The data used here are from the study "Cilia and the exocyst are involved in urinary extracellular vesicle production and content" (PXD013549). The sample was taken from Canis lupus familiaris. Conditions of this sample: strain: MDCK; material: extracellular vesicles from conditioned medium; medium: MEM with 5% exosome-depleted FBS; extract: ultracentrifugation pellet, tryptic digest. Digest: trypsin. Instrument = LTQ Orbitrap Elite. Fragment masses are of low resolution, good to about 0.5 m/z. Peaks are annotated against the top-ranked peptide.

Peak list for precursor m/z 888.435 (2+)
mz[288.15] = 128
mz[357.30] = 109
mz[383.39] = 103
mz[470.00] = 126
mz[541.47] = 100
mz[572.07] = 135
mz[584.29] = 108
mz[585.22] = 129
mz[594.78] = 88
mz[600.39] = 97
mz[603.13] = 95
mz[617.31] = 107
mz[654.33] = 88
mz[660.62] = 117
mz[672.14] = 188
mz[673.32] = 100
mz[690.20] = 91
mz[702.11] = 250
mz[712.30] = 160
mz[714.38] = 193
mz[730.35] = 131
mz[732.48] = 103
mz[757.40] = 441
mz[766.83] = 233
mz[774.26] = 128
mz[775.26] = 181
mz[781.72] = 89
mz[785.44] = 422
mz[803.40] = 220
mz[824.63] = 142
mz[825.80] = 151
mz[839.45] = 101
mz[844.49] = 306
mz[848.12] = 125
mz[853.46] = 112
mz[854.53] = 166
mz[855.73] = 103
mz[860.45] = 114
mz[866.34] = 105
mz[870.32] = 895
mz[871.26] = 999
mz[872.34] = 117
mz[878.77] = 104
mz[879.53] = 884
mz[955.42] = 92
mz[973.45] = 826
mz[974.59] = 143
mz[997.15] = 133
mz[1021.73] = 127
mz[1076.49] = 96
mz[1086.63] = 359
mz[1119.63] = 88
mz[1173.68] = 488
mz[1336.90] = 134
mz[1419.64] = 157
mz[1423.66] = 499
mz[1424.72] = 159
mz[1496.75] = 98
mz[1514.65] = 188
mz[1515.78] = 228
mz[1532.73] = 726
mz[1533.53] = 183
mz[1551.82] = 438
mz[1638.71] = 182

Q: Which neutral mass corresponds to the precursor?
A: By the relation M = (m/z − 1.00728) × 2, M is 1774.855 Da.

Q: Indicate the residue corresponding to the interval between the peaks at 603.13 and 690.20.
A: Between the peaks lies a gap of 87.07, matching serine (S), for which the residue mass is 87.03.

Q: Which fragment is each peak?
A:
mz,ion
357.30,y3 +LPK
757.40,y7
973.45,y9 +SE
1086.63,y10 +L
1173.68,y11 +S
1423.66,y13 +SY
712.30,y13 2+
1551.82,y14 +Q
1638.71,y15 +S
603.13,b5
690.20,b6 +S
803.40,b7 +L
1076.49,b10 +SEG
1419.64,b13 +SQQ
1532.73,b14 +L
766.83,b14 2+
585.22,b5-H2O
785.44,b7-H2O
1514.65,b14-H2O
1515.78,b14-NH3
879.53,p-H2O 2+
974.59,y9 iso1
1424.72,y13 iso1
1533.53,b14 iso1

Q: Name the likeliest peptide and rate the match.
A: HSQSYSLSEGSQQLPK, confident, 99%

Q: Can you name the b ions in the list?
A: b5, b6, b7, b10, b13 and b14.

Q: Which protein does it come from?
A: Annexin (A0A8C0SH89), residues 5 to 20.